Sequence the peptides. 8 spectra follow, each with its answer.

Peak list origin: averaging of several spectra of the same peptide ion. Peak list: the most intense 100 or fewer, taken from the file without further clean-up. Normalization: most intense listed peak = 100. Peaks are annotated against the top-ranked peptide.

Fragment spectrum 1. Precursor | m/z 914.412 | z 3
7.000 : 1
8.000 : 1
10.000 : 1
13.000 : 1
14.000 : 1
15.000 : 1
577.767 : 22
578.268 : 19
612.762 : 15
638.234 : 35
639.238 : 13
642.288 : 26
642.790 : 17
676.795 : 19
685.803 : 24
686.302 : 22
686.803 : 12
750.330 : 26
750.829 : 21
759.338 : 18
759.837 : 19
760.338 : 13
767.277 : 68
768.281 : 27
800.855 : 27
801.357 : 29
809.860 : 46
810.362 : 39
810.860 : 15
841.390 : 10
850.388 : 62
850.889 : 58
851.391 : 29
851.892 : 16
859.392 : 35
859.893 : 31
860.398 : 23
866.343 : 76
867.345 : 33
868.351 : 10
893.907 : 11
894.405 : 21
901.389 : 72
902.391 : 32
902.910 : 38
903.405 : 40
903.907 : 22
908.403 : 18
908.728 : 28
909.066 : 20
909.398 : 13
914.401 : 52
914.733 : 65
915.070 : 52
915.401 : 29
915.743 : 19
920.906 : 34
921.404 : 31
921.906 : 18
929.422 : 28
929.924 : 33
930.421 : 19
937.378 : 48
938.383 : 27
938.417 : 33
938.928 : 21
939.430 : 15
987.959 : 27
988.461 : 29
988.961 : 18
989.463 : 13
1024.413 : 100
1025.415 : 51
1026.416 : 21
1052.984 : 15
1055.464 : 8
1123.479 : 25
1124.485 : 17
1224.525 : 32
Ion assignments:
m/z 638.234: y5
m/z 767.277: y6 +E
m/z 866.343: y7 +V
m/z 937.378: y8 +A
m/z 1024.413: y9 +S
m/z 1123.479: y10 +V
m/z 1224.525: y11 +T
m/z 612.762: y11²⁺
m/z 920.906: y17²⁺
m/z 901.389: b9
m/z 1055.464: b11 +PG
m/z 577.767: b12²⁺ +V
m/z 642.288: b13²⁺ +E
m/z 685.803: b14²⁺ +S
m/z 759.338: b15²⁺ +F
m/z 809.860: b16²⁺ +T
m/z 859.392: b17²⁺ +V
m/z 902.910: b18²⁺ +S
m/z 987.959: b20²⁺ +AV
m/z 676.795: b14-H2O²⁺
m/z 750.330: b15-H2O²⁺
m/z 800.855: b16-H2O²⁺
m/z 850.388: b17-H2O²⁺
m/z 893.907: b18-H2O²⁺
m/z 929.422: b19-H2O²⁺
m/z 908.403: p-H2O³⁺
m/z 914.401: p³⁺
m/z 578.268: b12²⁺ 13C
m/z 639.238: y5 13C
m/z 642.790: b13²⁺ 13C
m/z 686.302: b14²⁺ 13C
m/z 686.803: b14²⁺ 13C2
m/z 750.829: b15-H2O²⁺ 13C
m/z 759.837: b15²⁺ 13C
m/z 760.338: b15²⁺ 13C2
m/z 768.281: y6 13C
m/z 801.357: b16-H2O²⁺ 13C
m/z 810.362: b16²⁺ 13C
m/z 810.860: b16²⁺ 13C2
m/z 850.889: b17-H2O²⁺ 13C
m/z 851.391: b17-H2O²⁺ 13C2
m/z 851.892: b17-H2O²⁺ 13C3
m/z 859.893: b17²⁺ 13C
m/z 860.398: b17²⁺ 13C2
m/z 867.345: y7 13C
m/z 868.351: y7 13C2
m/z 894.405: b18-H2O²⁺ 13C
m/z 902.391: b9 13C
m/z 903.405: b18²⁺ 13C
m/z 903.907: b18²⁺ 13C2
m/z 908.728: p-H2O³⁺ 13C
m/z 909.066: p-H2O³⁺ 13C2
m/z 909.398: p-H2O³⁺ 13C3
m/z 914.733: p³⁺ 13C
m/z 915.070: p³⁺ 13C2
m/z 915.401: p³⁺ 13C3
m/z 921.404: y17²⁺ 13C
m/z 921.906: y17²⁺ 13C2
m/z 929.924: b19-H2O²⁺ 13C
m/z 930.421: b19-H2O²⁺ 13C2
m/z 938.383: y8 13C
m/z 988.461: b20²⁺ 13C
m/z 988.961: b20²⁺ 13C2
m/z 989.463: b20²⁺ 13C3
m/z 1025.415: y9 13C
m/z 1026.416: y9 13C2
m/z 1124.485: y10 13C
Proposed peptide: RPSSEGTGEPGVESFTVSAVEC(+57.02)DESK
Estimated probability: 90%
Close rivals: none

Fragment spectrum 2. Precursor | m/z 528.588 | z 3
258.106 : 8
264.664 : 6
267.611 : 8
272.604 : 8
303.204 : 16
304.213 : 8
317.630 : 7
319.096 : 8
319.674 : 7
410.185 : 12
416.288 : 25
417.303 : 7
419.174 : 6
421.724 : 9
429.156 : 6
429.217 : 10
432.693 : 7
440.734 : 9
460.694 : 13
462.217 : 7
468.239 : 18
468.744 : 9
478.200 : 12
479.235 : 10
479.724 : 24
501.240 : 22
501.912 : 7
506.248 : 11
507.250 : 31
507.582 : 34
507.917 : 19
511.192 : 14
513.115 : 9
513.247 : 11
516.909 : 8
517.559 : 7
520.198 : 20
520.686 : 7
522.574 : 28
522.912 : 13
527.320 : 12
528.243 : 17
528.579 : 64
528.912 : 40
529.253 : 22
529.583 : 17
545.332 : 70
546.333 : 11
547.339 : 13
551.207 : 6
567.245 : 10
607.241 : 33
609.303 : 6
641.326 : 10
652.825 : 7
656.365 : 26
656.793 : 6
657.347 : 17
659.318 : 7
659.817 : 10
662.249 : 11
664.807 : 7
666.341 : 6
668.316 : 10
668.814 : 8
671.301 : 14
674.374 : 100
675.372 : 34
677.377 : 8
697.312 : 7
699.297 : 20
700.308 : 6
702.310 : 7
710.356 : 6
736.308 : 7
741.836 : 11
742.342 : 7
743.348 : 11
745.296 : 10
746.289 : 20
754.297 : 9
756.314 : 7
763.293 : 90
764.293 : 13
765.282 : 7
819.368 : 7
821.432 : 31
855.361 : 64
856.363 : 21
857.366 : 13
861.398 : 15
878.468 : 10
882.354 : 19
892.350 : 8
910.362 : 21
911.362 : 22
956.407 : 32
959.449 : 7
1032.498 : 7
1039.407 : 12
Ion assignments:
m/z 303.204: y2 +KR
m/z 416.288: y3 +I
m/z 545.332: y4 +E
m/z 674.374: y5 +E
m/z 821.432: y6 +F
m/z 878.468: y7 +G
m/z 468.239: y8²⁺ +G
m/z 668.316: y11²⁺ +RED
m/z 741.836: y12²⁺ +M(+15.99)
m/z 267.611: b4²⁺
m/z 763.293: b7 +DGG
m/z 910.362: b8 +F
m/z 1039.407: b9 +E
m/z 520.198: b9²⁺
m/z 527.320: y4-H2O
m/z 264.664: y4-NH3²⁺
m/z 656.365: y5-H2O
m/z 657.347: y5-NH3
m/z 861.398: y7-NH3
m/z 1032.498: y9-H2O
m/z 659.318: y11-H2O²⁺
m/z 659.817: y11-NH3²⁺
m/z 699.297: b7-CH4SO
m/z 745.296: b7-H2O
m/z 746.289: b7-NH3
m/z 892.350: b8-H2O
m/z 511.192: b9-H2O²⁺
m/z 882.354: a8
m/z 507.250: p-CH4SO³⁺
m/z 522.574: p-H2O³⁺
m/z 528.579: p³⁺
m/z 468.744: y8²⁺ 13C
m/z 507.582: p-CH4SO³⁺ 13C
m/z 507.917: p-CH4SO³⁺ 13C2
m/z 522.912: p-H2O³⁺ 13C
m/z 528.912: p³⁺ 13C
m/z 529.253: p³⁺ 13C2
m/z 529.583: p³⁺ 13C3
m/z 546.333: y4 13C
m/z 668.814: y11²⁺ 13C
m/z 675.372: y5 13C
m/z 700.308: b7-CH4SO 13C
m/z 742.342: y12²⁺ 13C
m/z 764.293: b7 13C
m/z 911.362: b8 13C
Proposed peptide: TM(+15.99)REDGGFEEIKR
Estimated probability: 99%
Close rivals: none

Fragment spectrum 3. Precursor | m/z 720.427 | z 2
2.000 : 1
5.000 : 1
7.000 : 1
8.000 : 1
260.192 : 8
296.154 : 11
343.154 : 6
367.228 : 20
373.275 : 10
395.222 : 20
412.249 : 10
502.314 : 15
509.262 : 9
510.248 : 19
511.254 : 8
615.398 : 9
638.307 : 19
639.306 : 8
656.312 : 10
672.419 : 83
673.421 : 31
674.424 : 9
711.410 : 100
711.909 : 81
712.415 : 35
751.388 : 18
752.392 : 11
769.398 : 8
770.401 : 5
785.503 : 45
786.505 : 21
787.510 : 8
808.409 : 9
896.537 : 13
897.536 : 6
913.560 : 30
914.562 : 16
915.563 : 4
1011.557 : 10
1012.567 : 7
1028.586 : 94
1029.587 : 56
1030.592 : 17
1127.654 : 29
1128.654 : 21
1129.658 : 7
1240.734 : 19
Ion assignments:
m/z 260.192: y2 +IK
m/z 373.275: y3 +L
m/z 502.314: y4 +E
m/z 615.398: y5 +L
m/z 672.419: y6 +G
m/z 785.503: y7 +L
m/z 913.560: y8 +Q
m/z 1028.586: y9 +D
m/z 1127.654: y10 +V
m/z 1240.734: y11 +L
m/z 412.249: b4
m/z 896.537: y8-NH3
m/z 1011.557: y9-NH3
m/z 296.154: b3-NH3
m/z 395.222: b4-NH3
m/z 509.262: b5-H2O
m/z 510.248: b5-NH3
m/z 638.307: b6-NH3
m/z 751.388: b7-NH3
m/z 808.409: b8-NH3
m/z 711.410: p-H2O²⁺
m/z 343.154: int. VDQ
m/z 511.254: b5-NH3 13C
m/z 639.306: b6-NH3 13C
m/z 673.421: y6 13C
m/z 674.424: y6 13C2
m/z 711.909: p-H2O²⁺ 13C
m/z 712.415: p-H2O²⁺ 13C2
m/z 752.392: b7-NH3 13C
m/z 786.505: y7 13C
m/z 787.510: y7 13C2
m/z 897.536: y8-NH3 13C
m/z 914.562: y8 13C
m/z 915.563: y8 13C2
m/z 1012.567: y9-NH3 13C
m/z 1029.587: y9 13C
m/z 1030.592: y9 13C2
m/z 1128.654: y10 13C
m/z 1129.658: y10 13C2
Proposed peptide: QALVDQLGLELIK
Estimated probability: 99%
Close rivals: none

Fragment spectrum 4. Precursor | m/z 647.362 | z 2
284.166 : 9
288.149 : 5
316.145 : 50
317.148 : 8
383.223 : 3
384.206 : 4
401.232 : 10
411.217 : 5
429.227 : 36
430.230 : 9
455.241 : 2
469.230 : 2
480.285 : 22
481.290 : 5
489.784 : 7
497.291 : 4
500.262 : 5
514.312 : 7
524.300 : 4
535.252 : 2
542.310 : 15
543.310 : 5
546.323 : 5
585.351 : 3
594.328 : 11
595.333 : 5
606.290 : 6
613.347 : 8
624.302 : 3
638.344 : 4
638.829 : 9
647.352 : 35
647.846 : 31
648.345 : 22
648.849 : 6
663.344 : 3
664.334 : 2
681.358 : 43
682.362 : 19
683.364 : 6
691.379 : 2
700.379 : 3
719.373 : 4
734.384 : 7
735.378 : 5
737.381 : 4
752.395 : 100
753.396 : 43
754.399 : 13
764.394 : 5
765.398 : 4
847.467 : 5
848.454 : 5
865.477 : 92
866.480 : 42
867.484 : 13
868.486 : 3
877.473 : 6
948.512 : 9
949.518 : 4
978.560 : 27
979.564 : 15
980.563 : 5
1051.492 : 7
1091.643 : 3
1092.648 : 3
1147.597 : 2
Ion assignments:
m/z 284.166: y2 +HK
m/z 480.285: y4 +PV
m/z 594.328: y5 +N
m/z 681.358: y6 +S
m/z 752.395: y7 +A
m/z 865.477: y8 +L
m/z 978.560: y9 +L
m/z 489.784: y9²⁺
m/z 1091.643: y10 +L
m/z 546.323: y10²⁺
m/z 316.145: b3 +SDL
m/z 429.227: b4 +L
m/z 542.310: b5 +L
m/z 613.347: b6 +A
m/z 700.379: b7 +S
m/z 1147.597: b11
m/z 663.344: y6-H2O
m/z 664.334: y6-NH3
m/z 734.384: y7-H2O
m/z 847.467: y8-H2O
m/z 848.454: y8-NH3
m/z 411.217: b4-H2O
m/z 524.300: b5-H2O
m/z 288.149: a3
m/z 401.232: a4
m/z 514.312: a5
m/z 585.351: a6
m/z 638.344: p-H2O²⁺
m/z 647.352: p²⁺
m/z 317.148: b3 13C
m/z 430.230: b4 13C
m/z 481.290: y4 13C
m/z 543.310: b5 13C
m/z 595.333: y5 13C
m/z 647.846: p²⁺ 13C
m/z 648.345: p²⁺ 13C2
m/z 648.849: p²⁺ 13C3
m/z 682.362: y6 13C
m/z 683.364: y6 13C2
m/z 735.378: y7-H2O 13C
m/z 753.396: y7 13C
m/z 754.399: y7 13C2
m/z 866.480: y8 13C
m/z 867.484: y8 13C2
m/z 868.486: y8 13C3
m/z 979.564: y9 13C
m/z 980.563: y9 13C2
m/z 1092.648: y10 13C
Proposed peptide: SDLLLASNPVHK
Estimated probability: 99%
Close rivals: none

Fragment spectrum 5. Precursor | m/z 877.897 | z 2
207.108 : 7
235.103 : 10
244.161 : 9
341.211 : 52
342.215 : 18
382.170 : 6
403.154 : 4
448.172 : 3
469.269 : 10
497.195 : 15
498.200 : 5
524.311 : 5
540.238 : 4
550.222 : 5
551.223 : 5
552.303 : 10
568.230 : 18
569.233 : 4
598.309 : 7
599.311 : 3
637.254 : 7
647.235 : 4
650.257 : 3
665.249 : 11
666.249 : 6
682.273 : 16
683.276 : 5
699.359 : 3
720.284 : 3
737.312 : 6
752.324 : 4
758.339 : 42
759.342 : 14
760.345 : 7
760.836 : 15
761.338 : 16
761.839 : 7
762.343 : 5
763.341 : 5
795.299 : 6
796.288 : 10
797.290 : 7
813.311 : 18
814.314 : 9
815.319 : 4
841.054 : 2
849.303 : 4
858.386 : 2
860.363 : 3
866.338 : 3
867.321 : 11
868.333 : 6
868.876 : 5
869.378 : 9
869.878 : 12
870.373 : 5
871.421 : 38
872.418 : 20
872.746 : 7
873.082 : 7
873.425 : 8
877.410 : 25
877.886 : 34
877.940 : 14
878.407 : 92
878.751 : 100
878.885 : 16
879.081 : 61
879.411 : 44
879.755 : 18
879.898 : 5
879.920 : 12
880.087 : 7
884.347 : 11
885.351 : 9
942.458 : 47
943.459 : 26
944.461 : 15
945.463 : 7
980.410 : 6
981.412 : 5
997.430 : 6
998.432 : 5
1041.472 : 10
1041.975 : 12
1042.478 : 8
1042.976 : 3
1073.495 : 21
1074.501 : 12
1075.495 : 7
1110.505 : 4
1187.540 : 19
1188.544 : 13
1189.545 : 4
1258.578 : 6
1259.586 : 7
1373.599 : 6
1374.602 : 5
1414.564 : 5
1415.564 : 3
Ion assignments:
m/z 244.161: y2 +PK
m/z 341.211: y3 +P
m/z 469.269: y4 +Q
m/z 598.309: y5 +E
m/z 758.339: y6 +C(+57.02)
m/z 871.421: y7 +L
m/z 942.458: y8 +A
m/z 1073.495: y9 +M
m/z 1187.540: y10 +N
m/z 1258.578: y11 +A
m/z 1373.599: y12 +D
m/z 760.836: y13²⁺ +F
m/z 235.103: b2 +SF
m/z 382.170: b3 +F
m/z 497.195: b4 +D
m/z 568.230: b5 +A
m/z 682.273: b6 +N
m/z 813.311: b7 +M
m/z 884.347: b8 +A
m/z 997.430: b9 +L
m/z 1414.564: b12 +C(+57.02)EQ
m/z 752.324: y13-NH3²⁺
m/z 550.222: b5-H2O
m/z 665.249: b6-NH3
m/z 795.299: b7-H2O
m/z 796.288: b7-NH3
m/z 866.338: b8-H2O
m/z 867.321: b8-NH3
m/z 980.410: b9-NH3
m/z 207.108: a2
m/z 540.238: a5
m/z 868.876: p-H2O²⁺
m/z 869.378: p-NH3²⁺
m/z 877.886: p²⁺
m/z 403.154: int. LC(+57.02)E
m/z 448.172: int. FDAN
m/z 342.215: y3 13C
m/z 498.200: b4 13C
m/z 569.233: b5 13C
m/z 599.311: y5 13C
m/z 666.249: b6-NH3 13C
m/z 683.276: b6 13C
m/z 759.342: y6 13C
m/z 760.345: y6 13C2
m/z 761.338: y13²⁺ 13C
m/z 761.839: y13²⁺ 13C2
m/z 762.343: y13²⁺ 13C3
m/z 797.290: b7-NH3 13C
m/z 814.314: b7 13C
m/z 815.319: b7 13C2
m/z 868.333: b8-NH3 13C
m/z 869.878: p-NH3²⁺ 13C
m/z 870.373: p-NH3²⁺ 13C2
m/z 872.418: y7 13C
m/z 873.425: y7 13C2
m/z 885.351: b8 13C
m/z 943.459: y8 13C
m/z 944.461: y8 13C2
m/z 945.463: y8 13C3
m/z 981.412: b9-NH3 13C
m/z 998.432: b9 13C
m/z 1074.501: y9 13C
m/z 1075.495: y9 13C2
m/z 1188.544: y10 13C
m/z 1189.545: y10 13C2
m/z 1259.586: y11 13C
m/z 1374.602: y12 13C
m/z 1415.564: b12 13C
Proposed peptide: SFFDANMALC(+57.02)EQPPK
Estimated probability: 99%
Close rivals: none

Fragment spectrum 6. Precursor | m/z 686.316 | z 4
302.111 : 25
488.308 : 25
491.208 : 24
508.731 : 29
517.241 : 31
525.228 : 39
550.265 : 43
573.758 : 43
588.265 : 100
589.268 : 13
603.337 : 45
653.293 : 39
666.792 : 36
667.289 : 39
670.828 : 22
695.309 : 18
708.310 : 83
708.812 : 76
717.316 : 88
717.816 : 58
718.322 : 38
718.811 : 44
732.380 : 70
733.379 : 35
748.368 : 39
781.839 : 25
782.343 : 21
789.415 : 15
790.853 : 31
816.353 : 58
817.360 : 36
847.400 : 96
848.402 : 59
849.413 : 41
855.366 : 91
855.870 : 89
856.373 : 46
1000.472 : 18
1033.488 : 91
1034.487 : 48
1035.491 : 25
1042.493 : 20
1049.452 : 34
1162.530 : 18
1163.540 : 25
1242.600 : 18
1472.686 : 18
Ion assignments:
m/z 488.308: y4
m/z 603.337: y5 +D
m/z 732.380: y6 +E
m/z 847.400: y7 +D
m/z 1033.488: y8 +W
m/z 517.241: y8²⁺
m/z 1162.530: y9 +E
m/z 1049.452: b9
m/z 525.228: b9²⁺
m/z 573.758: b10²⁺ +P
m/z 666.792: b11²⁺ +W
m/z 717.316: b12²⁺ +T
m/z 790.853: b13²⁺ +F
m/z 855.366: b14²⁺ +E
m/z 508.731: y8-NH3²⁺
m/z 708.310: b12-H2O²⁺
m/z 781.839: b13-H2O²⁺
m/z 302.111: int. WD
m/z 667.289: b11²⁺ 13C
m/z 708.812: b12-H2O²⁺ 13C
m/z 717.816: b12²⁺ 13C
m/z 718.322: b12²⁺ 13C2
m/z 733.379: y6 13C
m/z 782.343: b13-H2O²⁺ 13C
m/z 848.402: y7 13C
m/z 849.413: y7 13C2
m/z 855.870: b14²⁺ 13C
m/z 856.373: b14²⁺ 13C2
m/z 1034.487: y8 13C
m/z 1035.491: y8 13C2
m/z 1163.540: y9 13C
Proposed peptide: SHRPESPEEPWTFEWDEDSLLR
Estimated probability: 90%
Close rivals: none

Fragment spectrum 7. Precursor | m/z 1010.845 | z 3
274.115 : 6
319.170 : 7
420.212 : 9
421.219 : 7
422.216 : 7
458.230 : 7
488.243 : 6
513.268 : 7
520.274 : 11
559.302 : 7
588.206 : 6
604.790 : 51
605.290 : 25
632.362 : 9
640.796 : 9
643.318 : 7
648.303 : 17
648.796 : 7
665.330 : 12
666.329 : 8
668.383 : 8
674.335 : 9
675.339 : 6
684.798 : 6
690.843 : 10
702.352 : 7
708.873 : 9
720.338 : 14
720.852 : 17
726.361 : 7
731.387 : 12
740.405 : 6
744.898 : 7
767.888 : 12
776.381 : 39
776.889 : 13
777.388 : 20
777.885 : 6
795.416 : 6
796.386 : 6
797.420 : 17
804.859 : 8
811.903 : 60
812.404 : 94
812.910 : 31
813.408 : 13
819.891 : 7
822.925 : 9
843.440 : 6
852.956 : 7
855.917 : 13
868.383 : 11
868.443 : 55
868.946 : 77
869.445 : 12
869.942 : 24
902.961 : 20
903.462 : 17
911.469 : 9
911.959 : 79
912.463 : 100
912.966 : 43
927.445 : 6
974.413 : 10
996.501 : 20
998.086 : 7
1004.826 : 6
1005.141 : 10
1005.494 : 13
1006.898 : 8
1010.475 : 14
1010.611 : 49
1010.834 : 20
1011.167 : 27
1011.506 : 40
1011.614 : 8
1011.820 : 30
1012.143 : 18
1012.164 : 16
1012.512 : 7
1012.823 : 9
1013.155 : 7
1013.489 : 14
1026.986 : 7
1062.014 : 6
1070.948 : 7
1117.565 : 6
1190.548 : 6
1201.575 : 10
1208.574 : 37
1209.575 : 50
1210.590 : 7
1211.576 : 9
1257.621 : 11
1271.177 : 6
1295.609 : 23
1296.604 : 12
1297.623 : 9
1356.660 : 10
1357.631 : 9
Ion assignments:
m/z 319.170: y3 +GSR
m/z 420.212: y4 +T
m/z 632.362: y6 +LV
m/z 795.416: y7 +Y
m/z 996.501: y9 +SN
m/z 1208.574: y11 +PD
m/z 604.790: y11²⁺
m/z 1295.609: y12 +S
m/z 648.303: y12²⁺
m/z 927.445: y17²⁺
m/z 1117.565: y21²⁺
m/z 776.381: b15²⁺
m/z 811.903: b16²⁺ +A
m/z 868.443: b17²⁺ +L
m/z 911.959: b18²⁺ +S
m/z 1356.660: b26²⁺
m/z 1190.548: y11-H2O
m/z 902.961: b18-H2O²⁺
m/z 1004.826: p-H2O³⁺
m/z 1005.141: p-NH3³⁺
m/z 1010.834: p³⁺
m/z 458.230: int. C(+57.02)LAL
m/z 605.290: y11²⁺ 13C
m/z 648.796: y12²⁺ 13C
m/z 776.889: b15²⁺ 13C
m/z 777.388: b15²⁺ 13C2
m/z 777.885: b15²⁺ 13C3
m/z 812.404: b16²⁺ 13C
m/z 812.910: b16²⁺ 13C2
m/z 813.408: b16²⁺ 13C3
m/z 868.946: b17²⁺ 13C
m/z 869.445: b17²⁺ 13C2
m/z 869.942: b17²⁺ 13C3
m/z 903.462: b18-H2O²⁺ 13C
m/z 912.463: b18²⁺ 13C
m/z 912.966: b18²⁺ 13C2
m/z 1011.167: p³⁺ 13C
m/z 1011.506: p³⁺ 13C2
m/z 1209.575: y11 13C
m/z 1210.590: y11 13C2
m/z 1211.576: y11 13C3
m/z 1296.604: y12 13C
m/z 1297.623: y12 13C2
Proposed peptide: TIETASGHIAPVTC(+57.02)LALSPDSNYLVTGSR
Estimated probability: 90%
Close rivals: none

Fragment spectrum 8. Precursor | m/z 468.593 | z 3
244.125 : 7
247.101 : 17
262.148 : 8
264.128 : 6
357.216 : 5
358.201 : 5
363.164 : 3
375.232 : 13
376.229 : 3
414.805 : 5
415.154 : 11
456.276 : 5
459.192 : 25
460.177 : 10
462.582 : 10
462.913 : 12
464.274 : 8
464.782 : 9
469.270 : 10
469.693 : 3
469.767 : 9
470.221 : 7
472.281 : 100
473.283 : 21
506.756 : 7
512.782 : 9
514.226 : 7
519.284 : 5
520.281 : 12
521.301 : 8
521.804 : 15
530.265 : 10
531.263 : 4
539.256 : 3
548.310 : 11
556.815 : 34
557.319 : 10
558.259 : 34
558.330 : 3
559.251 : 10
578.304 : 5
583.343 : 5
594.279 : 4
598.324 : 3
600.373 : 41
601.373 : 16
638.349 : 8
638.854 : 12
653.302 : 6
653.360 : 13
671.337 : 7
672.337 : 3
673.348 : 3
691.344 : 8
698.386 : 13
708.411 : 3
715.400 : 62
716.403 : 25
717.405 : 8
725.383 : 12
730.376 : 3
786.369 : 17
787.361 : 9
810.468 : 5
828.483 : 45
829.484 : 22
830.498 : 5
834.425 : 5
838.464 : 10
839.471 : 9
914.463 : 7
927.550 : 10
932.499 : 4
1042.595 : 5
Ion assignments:
m/z 262.148: y2 +SR
m/z 375.232: y3 +L
m/z 472.281: y4 +P
m/z 600.373: y5 +K
m/z 715.400: y6 +D
m/z 358.201: y6²⁺
m/z 828.483: y7 +L
m/z 927.550: y8 +V
m/z 464.274: y8²⁺
m/z 521.301: y9²⁺ +N
m/z 556.815: y10²⁺ +A
m/z 638.349: y11²⁺ +Y
m/z 363.164: b3 +QYA
m/z 357.216: y3-H2O
m/z 583.343: y5-NH3
m/z 698.386: y6-NH3
m/z 810.468: y7-H2O
m/z 512.782: y9-NH3²⁺
m/z 548.310: y10-NH3²⁺
m/z 459.192: b4-H2O
m/z 460.177: b4-NH3
m/z 558.259: b5-H2O
m/z 559.251: b5-NH3
m/z 671.337: b6-H2O
m/z 786.369: b7-H2O
m/z 787.361: b7-NH3
m/z 914.463: b8-H2O
m/z 506.756: b9-NH3²⁺
m/z 264.128: a2
m/z 462.582: p-H2O³⁺
m/z 462.913: p-NH3³⁺
m/z 244.125: int. DK
m/z 456.276: int. VLDK
m/z 376.229: y3 13C
m/z 464.782: y8²⁺ 13C
m/z 473.283: y4 13C
m/z 557.319: y10²⁺ 13C
m/z 601.373: y5 13C
m/z 672.337: b6-H2O 13C
m/z 716.403: y6 13C
m/z 717.405: y6 13C2
m/z 829.484: y7 13C
m/z 830.498: y7 13C2
Proposed peptide: QYANVLDKPLSR
Estimated probability: 99%
Close rivals: none

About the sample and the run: The sample derives from Zea mays. Fragmentation used: CID.